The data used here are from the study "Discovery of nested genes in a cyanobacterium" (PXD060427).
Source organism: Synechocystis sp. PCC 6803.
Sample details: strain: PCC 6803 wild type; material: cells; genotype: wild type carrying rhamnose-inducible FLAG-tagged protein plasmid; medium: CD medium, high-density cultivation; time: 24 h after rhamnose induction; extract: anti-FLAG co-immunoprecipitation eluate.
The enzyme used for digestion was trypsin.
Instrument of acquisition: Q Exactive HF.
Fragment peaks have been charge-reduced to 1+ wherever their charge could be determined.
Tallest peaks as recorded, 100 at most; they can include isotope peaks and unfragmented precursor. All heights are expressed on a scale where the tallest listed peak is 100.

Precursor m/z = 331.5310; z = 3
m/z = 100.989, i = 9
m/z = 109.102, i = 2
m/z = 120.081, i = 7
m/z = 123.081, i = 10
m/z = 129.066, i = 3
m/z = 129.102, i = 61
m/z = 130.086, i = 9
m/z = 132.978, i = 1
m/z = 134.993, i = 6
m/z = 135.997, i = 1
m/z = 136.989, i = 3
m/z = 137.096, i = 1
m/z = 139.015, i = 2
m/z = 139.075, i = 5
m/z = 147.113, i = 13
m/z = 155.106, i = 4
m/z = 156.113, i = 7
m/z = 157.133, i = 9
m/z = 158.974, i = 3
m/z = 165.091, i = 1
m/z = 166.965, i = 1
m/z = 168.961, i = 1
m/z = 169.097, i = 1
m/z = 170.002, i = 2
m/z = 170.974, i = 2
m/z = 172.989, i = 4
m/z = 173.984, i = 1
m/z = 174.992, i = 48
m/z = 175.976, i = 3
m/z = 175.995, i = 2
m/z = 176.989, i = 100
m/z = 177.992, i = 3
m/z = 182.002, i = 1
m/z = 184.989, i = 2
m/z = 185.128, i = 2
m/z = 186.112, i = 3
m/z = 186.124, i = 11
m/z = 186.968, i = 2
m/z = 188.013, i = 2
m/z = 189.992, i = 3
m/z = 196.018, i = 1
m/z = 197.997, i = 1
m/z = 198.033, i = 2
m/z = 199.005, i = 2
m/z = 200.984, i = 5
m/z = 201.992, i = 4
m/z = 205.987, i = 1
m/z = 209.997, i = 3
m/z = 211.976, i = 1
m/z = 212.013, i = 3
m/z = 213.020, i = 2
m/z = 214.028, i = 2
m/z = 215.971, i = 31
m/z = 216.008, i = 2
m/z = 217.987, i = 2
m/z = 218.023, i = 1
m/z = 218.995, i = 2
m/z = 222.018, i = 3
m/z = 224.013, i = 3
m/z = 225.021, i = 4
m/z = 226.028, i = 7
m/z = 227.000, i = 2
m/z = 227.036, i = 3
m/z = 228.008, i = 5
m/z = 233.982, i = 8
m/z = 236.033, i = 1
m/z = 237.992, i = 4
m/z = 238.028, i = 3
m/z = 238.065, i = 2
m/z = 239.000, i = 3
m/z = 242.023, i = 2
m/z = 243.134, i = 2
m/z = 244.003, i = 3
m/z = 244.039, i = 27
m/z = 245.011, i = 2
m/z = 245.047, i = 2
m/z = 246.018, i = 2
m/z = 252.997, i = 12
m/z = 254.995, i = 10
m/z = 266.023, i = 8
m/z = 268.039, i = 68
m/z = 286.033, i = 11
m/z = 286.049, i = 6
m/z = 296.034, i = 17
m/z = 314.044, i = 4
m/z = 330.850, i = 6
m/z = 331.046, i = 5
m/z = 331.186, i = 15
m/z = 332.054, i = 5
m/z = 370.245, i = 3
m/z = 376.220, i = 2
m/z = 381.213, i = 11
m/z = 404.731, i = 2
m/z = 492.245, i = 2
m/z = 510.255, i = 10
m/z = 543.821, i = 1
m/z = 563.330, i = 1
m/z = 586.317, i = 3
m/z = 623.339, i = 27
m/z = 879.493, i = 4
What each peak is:
- 147.113: y1
- 381.213: y3
- 510.255: y4
- 623.339: y5
- 376.220: y6(2+)
- 404.731: y7(2+)
- 879.493: y8
- 185.128: b2
- 370.245: b4
- 129.102: y1-18
- 130.086: y1-17
- 492.245: y4-18
- 157.133: a2
- 120.081: immonium F
Top hit: LAGKIESFK
Estimated confidence: highly likely
Modified residues: none
Molecular formula: C46H77N11O13
Backbone bonds with an ion: 7 of 8
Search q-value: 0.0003
Protein match: Chaperonin GroEL 2 (groEL2, P22034)
Position in protein: 422-430
Precursor neutral mass: 991.571 Da
Residues the ladder does not order: S7-F8